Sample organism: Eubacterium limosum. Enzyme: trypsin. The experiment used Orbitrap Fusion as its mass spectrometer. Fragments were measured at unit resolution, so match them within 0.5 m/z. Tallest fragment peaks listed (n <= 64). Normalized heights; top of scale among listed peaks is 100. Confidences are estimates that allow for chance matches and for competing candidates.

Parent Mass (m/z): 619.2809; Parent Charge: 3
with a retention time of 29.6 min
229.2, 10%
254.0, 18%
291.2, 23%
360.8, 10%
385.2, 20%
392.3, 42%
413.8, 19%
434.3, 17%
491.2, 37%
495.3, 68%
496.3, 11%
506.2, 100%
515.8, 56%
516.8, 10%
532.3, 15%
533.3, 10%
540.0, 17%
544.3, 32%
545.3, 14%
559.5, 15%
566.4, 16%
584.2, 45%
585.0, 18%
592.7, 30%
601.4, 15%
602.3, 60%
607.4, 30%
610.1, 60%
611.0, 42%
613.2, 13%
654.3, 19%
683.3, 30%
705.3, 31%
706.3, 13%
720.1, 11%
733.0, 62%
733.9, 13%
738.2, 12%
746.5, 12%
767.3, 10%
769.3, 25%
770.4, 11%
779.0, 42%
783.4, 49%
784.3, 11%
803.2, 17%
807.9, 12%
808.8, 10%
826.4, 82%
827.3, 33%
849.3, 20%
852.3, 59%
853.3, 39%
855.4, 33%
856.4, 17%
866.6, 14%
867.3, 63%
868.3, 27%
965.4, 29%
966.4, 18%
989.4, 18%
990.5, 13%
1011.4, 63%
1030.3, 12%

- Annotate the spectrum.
  291.2: y3 | 392.3: y4 | 491.2: y5 | 654.3: y6 | 769.3: y7 | 385.2: y7 2+ | 826.4: y8 | 413.8: y8 2+ | 989.4: y9 | 495.3: y9 2+ | 738.2: b7 | 867.3: b8 | 434.3: b8 2+ | 1030.3: b9 | 515.8: b9 2+ | 544.3: b10 2+ | 683.3: b12 2+ | 733.0: b13 2+ | 783.4: b14 2+ | 855.4: b16 2+ | 770.4: y7 isotope | 827.3: y8 isotope | 868.3: b8 isotope | 990.5: y9 isotope

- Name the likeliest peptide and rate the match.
  YSISDTAEYGDYVTGSK
Estimated confidence: 99%

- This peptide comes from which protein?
  Ketol-acid reductoisomerase (NADP(+)) (ilvC, A0A0U3G7G1), residues 249 to 265.

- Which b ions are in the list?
  b7, b8, b9, b10, b12, b13, b14 and b16.

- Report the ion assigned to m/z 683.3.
  m/z 683.3 = b12 2+; the first 12 residues (YSISDTAEYGDY), charge 2+.